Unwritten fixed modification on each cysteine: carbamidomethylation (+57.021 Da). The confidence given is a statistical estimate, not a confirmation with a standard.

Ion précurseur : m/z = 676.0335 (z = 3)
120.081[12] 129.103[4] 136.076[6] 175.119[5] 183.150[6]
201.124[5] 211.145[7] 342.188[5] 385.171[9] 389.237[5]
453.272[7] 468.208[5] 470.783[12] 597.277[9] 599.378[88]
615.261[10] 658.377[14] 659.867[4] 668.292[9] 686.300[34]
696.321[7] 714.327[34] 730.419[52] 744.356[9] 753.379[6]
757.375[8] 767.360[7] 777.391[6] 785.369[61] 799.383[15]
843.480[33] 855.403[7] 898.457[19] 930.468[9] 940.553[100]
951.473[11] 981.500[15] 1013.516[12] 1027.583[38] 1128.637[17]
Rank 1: VPATDTEALTSPLMPLLEK
Reliability: high
Elemental formula: C90H152N20O30S
Calculated monoisotopic mass: 2025.0704 Da
Share of listed intensity explained: 71%
Backbone bonds with an ion: 8 of 18
Measured neutral mass: 2025.079 Da
Residues whose order the peaks leave open: V1-E7, P12-L13, P15-L16, L17-K19
Assigned peaks: 389.237 = y3 +LEK | 599.378 = y5 +PL | 730.419 = y6 +M | 940.553 = y8 +PL | 470.783 = y8 2+ | 1027.583 = y9 +S | 1128.637 = y10 +T | 714.327 = b7 | 785.369 = b8 +A | 898.457 = b9 +L | 129.103 = y1-H2O | 696.321 = b7-H2O | 767.360 = b8-H2O | 981.500 = b10-H2O | 757.375 = a8 | 183.150 = internal PL-CO | 211.145 = internal PL | 342.188 = internal PLM | 385.171 = internal PATD | 453.272 = internal PLLE | 615.261 = internal PATDTE

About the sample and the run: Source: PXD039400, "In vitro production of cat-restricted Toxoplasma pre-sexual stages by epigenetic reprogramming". Species in the dataset: Homo sapiens and Toxoplasma gondii RH. Recorded for this sample: strain: RH AP2XII-1 mAID / AP2XI-2 mAID; material: infected human foreskin fibroblast cells; genotype: AP2XII-1 and AP2XI-2 conditional double knockdown (auxin-inducible degron); treatment: indole-3-acetic acid (AP2 depletion); time: 48 h; medium: DMEM with 10% fetal bovine serum. The protease here was trypsin. Spectra from Q Exactive HF.